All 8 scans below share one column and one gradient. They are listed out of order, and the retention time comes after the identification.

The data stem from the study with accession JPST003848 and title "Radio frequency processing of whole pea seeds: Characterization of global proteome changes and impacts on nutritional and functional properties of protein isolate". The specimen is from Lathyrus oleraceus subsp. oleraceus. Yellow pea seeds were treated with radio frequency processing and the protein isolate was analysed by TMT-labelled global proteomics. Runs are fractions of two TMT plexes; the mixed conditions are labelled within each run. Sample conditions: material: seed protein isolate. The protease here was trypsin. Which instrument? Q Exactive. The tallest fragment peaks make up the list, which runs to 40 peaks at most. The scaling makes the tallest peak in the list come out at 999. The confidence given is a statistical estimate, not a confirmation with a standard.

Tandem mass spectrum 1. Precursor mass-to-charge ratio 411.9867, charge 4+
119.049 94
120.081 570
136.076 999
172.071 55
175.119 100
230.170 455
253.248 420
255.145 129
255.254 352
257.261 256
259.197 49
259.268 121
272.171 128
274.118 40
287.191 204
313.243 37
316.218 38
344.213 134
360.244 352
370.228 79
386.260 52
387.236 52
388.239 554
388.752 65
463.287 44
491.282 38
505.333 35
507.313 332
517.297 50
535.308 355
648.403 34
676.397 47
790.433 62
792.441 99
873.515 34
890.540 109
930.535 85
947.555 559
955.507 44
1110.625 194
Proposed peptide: [+229.1629]-GTFYGNFK[+229.1629]PR (prob. 0.99)
Ions assigned:
175.119 y1
272.171 y2
388.752 y4^2+
890.540 y5
947.555 y6
1110.625 y7
287.191 b1
388.239 b2
535.308 b3
255.145 y2-NH3
873.515 y5-NH3
930.535 y6-NH3
370.228 b2-H2O
517.297 b3-H2O
259.197 a1
360.244 a2
507.313 a3
172.071 GN internal
505.333 FK[+229.1629] internal
676.397 GNFK[+229.1629] internal
120.081 imm(F)
136.076 imm(Y)
230.170 intact tag
RT (min): 43.3

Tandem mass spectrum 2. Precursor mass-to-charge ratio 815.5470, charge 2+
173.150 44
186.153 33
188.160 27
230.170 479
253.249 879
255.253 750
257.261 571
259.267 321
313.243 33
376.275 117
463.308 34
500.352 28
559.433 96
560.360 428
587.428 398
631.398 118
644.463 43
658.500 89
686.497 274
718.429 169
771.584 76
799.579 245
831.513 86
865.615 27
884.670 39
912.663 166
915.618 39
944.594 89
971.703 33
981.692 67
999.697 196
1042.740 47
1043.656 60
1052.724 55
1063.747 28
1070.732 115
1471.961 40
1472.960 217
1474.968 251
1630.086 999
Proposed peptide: [+229.1629]-K[+229.1629]VIISAPSK[+229.1629] (prob. 0.99)
Ions assigned:
376.275 y1
463.308 y2
560.360 y3
631.398 y4
718.429 y5
831.513 y6
944.594 y7
1043.656 y8
587.428 b1
686.497 b2
799.579 b3
912.663 b4
999.697 b5
500.352 b5^2+
1070.732 b6
981.692 b5-H2O
1052.724 b6-H2O
559.433 a1
658.500 a2
771.584 a3
884.670 a4
971.703 a5
1042.740 a6
1630.086 p
230.170 intact tag
RT (min): 43.9

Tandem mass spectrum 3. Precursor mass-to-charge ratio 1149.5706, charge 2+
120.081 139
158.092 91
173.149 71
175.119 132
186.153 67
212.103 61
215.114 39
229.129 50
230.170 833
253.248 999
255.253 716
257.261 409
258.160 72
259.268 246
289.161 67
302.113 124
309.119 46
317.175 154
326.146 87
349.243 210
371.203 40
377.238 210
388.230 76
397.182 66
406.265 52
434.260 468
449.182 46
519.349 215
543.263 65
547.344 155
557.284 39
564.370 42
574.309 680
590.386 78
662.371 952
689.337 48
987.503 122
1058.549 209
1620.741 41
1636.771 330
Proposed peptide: [+229.1629]-FGIDPNNAFAFWDWVGGR (prob. 0.99)
Ions assigned:
175.119 y1
289.161 y3
388.230 y4
574.309 y5
689.337 y6
1636.771 y14
377.238 b1
434.260 b2
547.344 b3
662.371 b4
987.503 b7
1058.549 b8
158.092 y1-NH3
215.114 y2-NH3
371.203 y4-NH3
557.284 y5-NH3
349.243 a1
406.265 a2
519.349 a3
212.103 PN internal
302.113 WD internal
326.146 PNN internal
397.182 PNNA internal
449.182 FWD internal
120.081 imm(F)
230.170 intact tag
RT (min): 99.8

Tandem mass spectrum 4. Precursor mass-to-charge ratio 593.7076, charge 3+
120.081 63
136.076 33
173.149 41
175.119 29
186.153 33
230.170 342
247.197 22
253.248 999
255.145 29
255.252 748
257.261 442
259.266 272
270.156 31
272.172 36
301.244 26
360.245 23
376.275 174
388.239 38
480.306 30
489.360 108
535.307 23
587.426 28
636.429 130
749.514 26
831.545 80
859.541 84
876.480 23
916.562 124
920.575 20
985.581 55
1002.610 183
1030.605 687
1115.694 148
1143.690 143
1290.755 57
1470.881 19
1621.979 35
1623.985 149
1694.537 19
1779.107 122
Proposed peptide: [+229.1629]-K[+229.1629]SGQGNIFIK[+229.1629] (prob. 0.99)
Ions assigned:
376.275 y1
489.360 y2
636.429 y3
749.514 y4
920.575 y6
587.426 b1
859.541 b4
916.562 b5
1030.605 b6
1143.690 b7
1290.755 b8
831.545 a4
1002.610 a6
1115.694 a7
1779.107 p
120.081 imm(F)
230.170 intact tag
RT (min): 43.3

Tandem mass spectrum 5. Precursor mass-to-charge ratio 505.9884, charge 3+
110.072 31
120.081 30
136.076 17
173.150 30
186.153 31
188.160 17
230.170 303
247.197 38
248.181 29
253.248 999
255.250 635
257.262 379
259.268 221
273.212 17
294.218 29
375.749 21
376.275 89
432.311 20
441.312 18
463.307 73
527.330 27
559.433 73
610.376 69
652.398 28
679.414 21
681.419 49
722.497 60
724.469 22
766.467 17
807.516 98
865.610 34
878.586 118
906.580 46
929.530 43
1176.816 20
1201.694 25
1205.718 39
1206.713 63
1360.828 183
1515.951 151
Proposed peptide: [+229.1629]-K[+229.1629]YGVFSK[+229.1629] (prob. 0.99)
Ions assigned:
376.275 y1
463.307 y2
610.376 y3
766.467 y5
929.530 y6
294.218 b1^2+
375.749 b2^2+
807.516 b3
906.580 b4
527.330 b5^2+
559.433 a1
722.497 a2
878.586 a4
1515.951 p
120.081 imm(F)
136.076 imm(Y)
230.170 intact tag
RT (min): 43.1

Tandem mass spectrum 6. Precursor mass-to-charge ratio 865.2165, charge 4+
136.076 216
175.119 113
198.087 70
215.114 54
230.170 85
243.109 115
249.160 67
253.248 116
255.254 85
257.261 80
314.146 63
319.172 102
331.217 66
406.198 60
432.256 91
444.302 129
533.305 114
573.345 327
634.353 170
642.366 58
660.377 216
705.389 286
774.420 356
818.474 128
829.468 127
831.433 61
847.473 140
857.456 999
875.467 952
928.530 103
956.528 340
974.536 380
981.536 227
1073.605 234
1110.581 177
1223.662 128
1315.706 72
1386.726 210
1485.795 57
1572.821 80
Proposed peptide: [+229.1629]-TLESNTVVAGGGAVESALSVYLEYLATTLGSR (prob. 0.99)
Ions assigned:
175.119 y1
319.172 y3
432.256 y4
533.305 y5
634.353 y6
705.389 y7
818.474 y8
981.536 y9
1110.581 y10
1223.662 y11
1572.821 y14
331.217 b1
444.302 b2
573.345 b3
660.377 b4
774.420 b5
875.467 b6
974.536 b7
1073.605 b8
1315.706 b12
642.366 b4-H2O
857.456 b6-H2O
956.528 b7-H2O
847.473 a6
243.109 AGGG internal
406.198 YLE internal
136.076 imm(Y)
230.170 intact tag
RT (min): 111.2

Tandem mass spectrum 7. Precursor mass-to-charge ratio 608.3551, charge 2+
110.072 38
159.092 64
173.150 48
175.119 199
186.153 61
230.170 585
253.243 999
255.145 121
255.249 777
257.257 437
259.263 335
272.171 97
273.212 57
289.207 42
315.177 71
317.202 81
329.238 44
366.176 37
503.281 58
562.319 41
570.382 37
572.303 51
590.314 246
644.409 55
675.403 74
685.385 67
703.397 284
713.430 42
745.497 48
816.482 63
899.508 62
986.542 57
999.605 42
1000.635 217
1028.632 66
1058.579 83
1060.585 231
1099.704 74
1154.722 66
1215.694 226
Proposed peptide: [+229.1629]-SWSLIQPR (prob. 0.99)
Ions assigned:
175.119 y1
272.171 y2
713.430 y6
899.508 y7
317.202 b1
503.281 b2
590.314 b3
703.397 b4
816.482 b5
255.145 y2-NH3
572.303 b3-H2O
685.385 b4-H2O
289.207 a1
562.319 a3
675.403 a4
159.092 imm(W)
230.170 intact tag
RT (min): 52.1

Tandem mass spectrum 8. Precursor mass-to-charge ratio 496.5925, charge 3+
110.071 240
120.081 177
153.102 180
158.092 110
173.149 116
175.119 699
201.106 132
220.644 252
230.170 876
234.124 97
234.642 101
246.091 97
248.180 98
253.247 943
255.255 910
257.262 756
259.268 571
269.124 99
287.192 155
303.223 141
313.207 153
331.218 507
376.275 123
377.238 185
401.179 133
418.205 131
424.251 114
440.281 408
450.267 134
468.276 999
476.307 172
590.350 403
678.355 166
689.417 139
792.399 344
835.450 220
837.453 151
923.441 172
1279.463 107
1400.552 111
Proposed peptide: [+229.1629]-THPMNFLNER (prob. 0.99)
Ions assigned:
175.119 y1
418.205 y3
678.355 y5
792.399 y6
923.441 y7
331.218 b1
468.276 b2
234.642 b2^2+
158.092 y1-NH3
401.179 y3-NH3
450.267 b2-H2O
303.223 a1
440.281 a2
110.071 imm(H)
120.081 imm(F)
230.170 intact tag
RT (min): 37.1